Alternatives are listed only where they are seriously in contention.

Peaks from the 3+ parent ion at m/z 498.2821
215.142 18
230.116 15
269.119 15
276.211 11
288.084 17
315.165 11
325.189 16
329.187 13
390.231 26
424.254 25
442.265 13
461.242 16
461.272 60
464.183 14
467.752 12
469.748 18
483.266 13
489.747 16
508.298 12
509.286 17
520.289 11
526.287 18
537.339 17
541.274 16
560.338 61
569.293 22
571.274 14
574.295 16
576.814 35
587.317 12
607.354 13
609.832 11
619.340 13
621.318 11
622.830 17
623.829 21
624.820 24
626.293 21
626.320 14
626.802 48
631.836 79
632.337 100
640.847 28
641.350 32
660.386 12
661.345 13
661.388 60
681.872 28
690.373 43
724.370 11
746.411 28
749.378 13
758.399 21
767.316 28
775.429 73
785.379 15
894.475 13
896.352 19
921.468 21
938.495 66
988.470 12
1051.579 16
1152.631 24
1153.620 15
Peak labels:
ion	m/z
y11-NH3++	632.337
y11-H2O++	631.836
y7+	775.429
y8+	938.495
y5+	560.338
y4+	461.272
y6+	661.388
y12++	690.373
y10++	576.814
y11++ 13C	641.350
y12-NH3++	681.872
y11++	640.847
y3+	390.231
b4-H2O+	424.254
y10+	1152.631
y7-NH3+	758.399
y8-NH3+	921.468
y9++	526.287
y8++	469.748
b5-H2O+	537.339
y8-NH3++	461.242
y9+	1051.579
b4+	442.265
int(NTV)	315.165
ID: IVQTLYNTVADKK (prob. 99%)
Elemental formula: C67H113N17O21; Calculated monoisotopic mass: 1491.8297 Da; Mass error: -3.5 ppm; Bond coverage: 10 of 12; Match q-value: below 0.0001; Observed mass: 1491.824 Da

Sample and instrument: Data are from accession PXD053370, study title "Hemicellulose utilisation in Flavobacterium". This one is from Flavobacterium sp. F52. Digestion: trypsin. Measured on Orbitrap Fusion.